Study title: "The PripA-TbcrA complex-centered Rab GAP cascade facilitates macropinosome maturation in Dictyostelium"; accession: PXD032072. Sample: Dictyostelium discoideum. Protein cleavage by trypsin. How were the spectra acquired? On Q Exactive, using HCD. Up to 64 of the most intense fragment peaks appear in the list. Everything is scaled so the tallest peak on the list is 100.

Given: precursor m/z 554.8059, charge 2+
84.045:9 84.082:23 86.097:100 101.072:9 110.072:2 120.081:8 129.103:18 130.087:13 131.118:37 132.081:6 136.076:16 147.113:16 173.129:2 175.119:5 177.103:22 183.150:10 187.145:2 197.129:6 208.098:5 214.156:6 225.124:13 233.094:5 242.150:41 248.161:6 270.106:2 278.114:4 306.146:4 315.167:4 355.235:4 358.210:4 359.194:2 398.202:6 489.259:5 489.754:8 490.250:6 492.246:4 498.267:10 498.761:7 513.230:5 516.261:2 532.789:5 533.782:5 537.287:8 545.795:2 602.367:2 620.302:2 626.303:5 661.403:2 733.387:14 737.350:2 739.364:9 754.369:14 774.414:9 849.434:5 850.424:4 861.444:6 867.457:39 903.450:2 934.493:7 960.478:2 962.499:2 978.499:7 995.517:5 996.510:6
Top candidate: LQLQLDQTK + a sodium ion in place of a proton (+21.982 Da) (site open)
Match probability: 0.90
Precursor neutral mass: 1107.597 Da
What each peak is:
84.045 9 Imm-Q-NH3
84.082 23 Imm-K-NH3
86.097 100 Imm-L/I
101.072 9 Imm-Q
110.072 2 ?
120.081 8 ?
129.103 18 y_1-H2O
130.087 13 y_1-NH3
131.118 37 ?
132.081 6 ?
136.076 16 ?
147.113 16 y_1
173.129 2 ?
175.119 5 ?
177.103 22 ?
183.150 10 ?
187.145 2 ?
197.129 6 ?
208.098 5 ?
214.156 6 a_2
225.124 13 b_2-NH3
233.094 5 ?
242.150 41 b_2
248.161 6 y_2
270.106 2 ?
278.114 4 ?
306.146 4 ?
315.167 4 ?
355.235 4 b_3
358.210 4 y_3-H2O
359.194 2 y_3-NH3
398.202 6 ?
489.259 5 y_8-H2O 2+
489.754 8 y_8-NH3 2+
490.250 6 ?
492.246 4 internal-LQLD(+21.98)
498.267 10 y_8 2+
498.761 7 ?
513.230 5 y_4
516.261 2 ?
532.789 5 ?
533.782 5 ?
537.287 8 ?
545.795 2 prec-H2O 2+
602.367 2 ?
620.302 2 ?
626.303 5 ?
661.403 2 ?
733.387 14 b_6
737.350 2 y_6-NH3
739.364 9 ?
754.369 14 y_6
774.414 9 ?
849.434 5 ?
850.424 4 y_7-NH3
861.444 6 b_7
867.457 39 y_7
903.450 2 ?
934.493 7 a_8
960.478 2 ?
962.499 2 b_8
978.499 7 ?
995.517 5 y_8
996.510 6 ?